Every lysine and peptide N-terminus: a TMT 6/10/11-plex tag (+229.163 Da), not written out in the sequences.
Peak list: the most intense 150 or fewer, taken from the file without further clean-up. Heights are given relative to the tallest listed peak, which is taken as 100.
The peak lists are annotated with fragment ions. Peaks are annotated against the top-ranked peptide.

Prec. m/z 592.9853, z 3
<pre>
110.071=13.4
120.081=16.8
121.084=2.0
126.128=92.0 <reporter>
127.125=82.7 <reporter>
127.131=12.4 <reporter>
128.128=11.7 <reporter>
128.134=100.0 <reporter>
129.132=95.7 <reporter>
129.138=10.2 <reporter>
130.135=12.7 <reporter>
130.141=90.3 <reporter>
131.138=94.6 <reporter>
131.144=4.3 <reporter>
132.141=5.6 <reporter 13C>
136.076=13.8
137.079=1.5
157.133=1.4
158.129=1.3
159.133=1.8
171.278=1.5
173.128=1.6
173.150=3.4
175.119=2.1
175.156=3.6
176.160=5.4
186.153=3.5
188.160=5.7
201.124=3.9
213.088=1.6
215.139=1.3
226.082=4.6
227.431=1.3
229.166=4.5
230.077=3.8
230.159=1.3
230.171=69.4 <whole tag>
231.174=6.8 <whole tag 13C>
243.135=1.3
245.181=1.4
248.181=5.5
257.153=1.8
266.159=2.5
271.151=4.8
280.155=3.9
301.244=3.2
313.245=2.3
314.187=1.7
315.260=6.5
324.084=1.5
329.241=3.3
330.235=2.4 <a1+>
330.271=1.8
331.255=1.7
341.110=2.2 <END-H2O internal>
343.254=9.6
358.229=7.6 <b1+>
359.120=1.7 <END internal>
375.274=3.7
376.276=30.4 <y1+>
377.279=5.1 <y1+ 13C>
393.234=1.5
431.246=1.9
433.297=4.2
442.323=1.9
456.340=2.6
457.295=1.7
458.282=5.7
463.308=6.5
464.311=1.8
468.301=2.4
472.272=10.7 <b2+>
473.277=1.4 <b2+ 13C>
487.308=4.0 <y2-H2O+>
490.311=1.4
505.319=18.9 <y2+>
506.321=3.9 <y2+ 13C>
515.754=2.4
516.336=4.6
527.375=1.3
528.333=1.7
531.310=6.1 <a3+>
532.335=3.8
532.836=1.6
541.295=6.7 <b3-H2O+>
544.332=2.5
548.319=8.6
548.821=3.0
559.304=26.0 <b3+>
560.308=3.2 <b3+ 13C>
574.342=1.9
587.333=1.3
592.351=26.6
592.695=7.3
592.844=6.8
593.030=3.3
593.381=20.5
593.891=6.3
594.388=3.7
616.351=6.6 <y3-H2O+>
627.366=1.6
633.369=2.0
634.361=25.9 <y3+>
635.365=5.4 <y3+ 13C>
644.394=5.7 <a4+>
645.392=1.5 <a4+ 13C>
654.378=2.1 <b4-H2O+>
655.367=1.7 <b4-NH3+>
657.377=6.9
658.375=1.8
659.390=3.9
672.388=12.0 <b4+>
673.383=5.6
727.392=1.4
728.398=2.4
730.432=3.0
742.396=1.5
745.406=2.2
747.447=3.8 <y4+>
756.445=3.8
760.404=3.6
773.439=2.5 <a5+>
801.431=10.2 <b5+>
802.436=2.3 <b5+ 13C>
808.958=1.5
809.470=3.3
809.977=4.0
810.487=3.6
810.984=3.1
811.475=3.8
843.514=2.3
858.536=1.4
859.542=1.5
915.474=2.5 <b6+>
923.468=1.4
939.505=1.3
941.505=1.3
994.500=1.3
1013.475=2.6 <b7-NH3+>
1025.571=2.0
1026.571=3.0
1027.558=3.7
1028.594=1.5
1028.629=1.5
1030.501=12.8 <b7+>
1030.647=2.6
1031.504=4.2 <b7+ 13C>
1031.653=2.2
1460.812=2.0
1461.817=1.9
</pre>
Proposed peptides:
  QNSIENDIEEK - confident
Mods: only the fixed ones | Monoisotopic mass: 1775.9307 Da | Intensity explained: 70% | Bonds covered: 10 of 10 | Organism: Homo sapiens | Precursor neutral mass: 1775.934 Da | Residues whose order the peaks leave open: none

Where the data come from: Material from Homo sapiens was analysed. Protease: trypsin. The instrument was LTQ Orbitrap, and the fragmentation method was HCD.